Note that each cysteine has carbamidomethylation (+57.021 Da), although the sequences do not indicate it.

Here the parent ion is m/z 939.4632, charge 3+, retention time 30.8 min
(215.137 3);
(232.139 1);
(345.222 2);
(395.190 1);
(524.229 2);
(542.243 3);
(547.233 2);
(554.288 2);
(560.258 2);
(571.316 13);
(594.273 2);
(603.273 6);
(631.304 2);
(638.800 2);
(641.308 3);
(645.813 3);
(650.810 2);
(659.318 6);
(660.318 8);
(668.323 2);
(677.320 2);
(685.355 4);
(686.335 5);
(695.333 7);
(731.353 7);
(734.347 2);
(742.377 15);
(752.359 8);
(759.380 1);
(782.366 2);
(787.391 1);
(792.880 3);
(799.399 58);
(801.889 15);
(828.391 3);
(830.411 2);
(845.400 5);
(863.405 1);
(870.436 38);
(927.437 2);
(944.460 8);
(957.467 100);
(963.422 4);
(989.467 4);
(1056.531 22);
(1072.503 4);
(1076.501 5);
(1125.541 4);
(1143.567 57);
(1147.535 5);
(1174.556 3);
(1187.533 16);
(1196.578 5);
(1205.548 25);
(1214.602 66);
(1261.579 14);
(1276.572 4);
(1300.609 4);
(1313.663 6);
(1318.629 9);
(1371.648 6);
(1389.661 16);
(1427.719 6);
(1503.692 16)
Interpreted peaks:
y2	232.139
y3	345.222
y5	571.316
y6	685.355
y7	742.377
y8	799.399
y9	870.436
y10	957.467
y11	1056.531
y12	1143.567
y13	1214.602
y14	1313.663
y15	1427.719
b5	560.258
b6	659.318
b9	989.467
b11	1205.548
b11^2+	603.273
b12	1318.629
b13	1389.661
b13^2+	695.333
b14	1503.692
b14^2+	752.359
b15^2+	801.889
y5-17	554.288
y6-17	668.323
y8-17	782.366
y12-18	1125.541
y13-18	1196.578
b5-18	542.243
b6-18	641.308
b10-18	1072.503
b11-18	1187.533
b11-18^2+	594.273
b12-18	1300.609
b12-18^2+	650.810
b13-18	1371.648
b13-18^2+	686.335
b15-18^2+	792.880
b16-18^2+	828.391
a2	215.137
Best candidate: EISTEVKDSTDLANVASVSAGGNPEIGR
P(correct): 99%
Bonds covered: 18 of 27; Neutral mass: 2815.368 Da; Stretches of unproven order: E1-E5, K7-S9, T10-D11, P24-E25, G27-R28

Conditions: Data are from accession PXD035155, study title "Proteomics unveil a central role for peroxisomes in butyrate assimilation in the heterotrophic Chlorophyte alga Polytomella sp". Derived from Polytomella sp. SAG 198.80. Enzymatic digestion was performed using trypsin. MS instrument: Q Exactive HF.